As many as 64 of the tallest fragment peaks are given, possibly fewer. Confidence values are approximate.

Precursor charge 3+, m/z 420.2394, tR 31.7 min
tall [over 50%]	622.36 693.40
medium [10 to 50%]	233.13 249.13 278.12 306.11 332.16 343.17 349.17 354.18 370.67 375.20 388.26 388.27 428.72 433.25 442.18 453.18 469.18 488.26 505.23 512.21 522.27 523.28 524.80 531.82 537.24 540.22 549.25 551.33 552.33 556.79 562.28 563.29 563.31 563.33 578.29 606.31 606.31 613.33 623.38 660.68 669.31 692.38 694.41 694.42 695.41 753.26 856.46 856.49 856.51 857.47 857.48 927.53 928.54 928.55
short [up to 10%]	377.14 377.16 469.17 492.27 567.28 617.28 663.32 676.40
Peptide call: FIAAYAAYLKK (confidence 99%)
Chemical formula: C63H95N13O14 | Matched intensity: 35% | Cleavages seen: 6 of 10 | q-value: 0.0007 | Protein match: 40S small subunit ribosomal protein eS19 (A0A7L5NZT1) | Position in protein: 17-27 | Measured neutral mass: 1257.696 Da
Annotated peaks:
- 233.13: a2
- 332.16: b3
- 388.26: y3
- 428.72: y7++
- 551.33: y4
- 552.33: y4 13C
- 556.79: b10++ or y10++
- 622.36: y5
- 623.38: y5 13C
- 693.40: y6
- 694.41: y6 13C
- 856.49: y7
- 927.53: y8

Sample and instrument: Organism: Euglena gracilis. Experimental condition: strain: NIES-48; material: cells; treatment: aerobic; medium: nitrogen-free modified Cramer-Myers medium pH 3.5; extract: K-epsilon-GG ubiquitin remnant peptide enrichment; method: timsTOF HT, 60 min gradient, DDA. The sample was digested using trypsin. The fragment scans are low resolution (about ±0.5 m/z).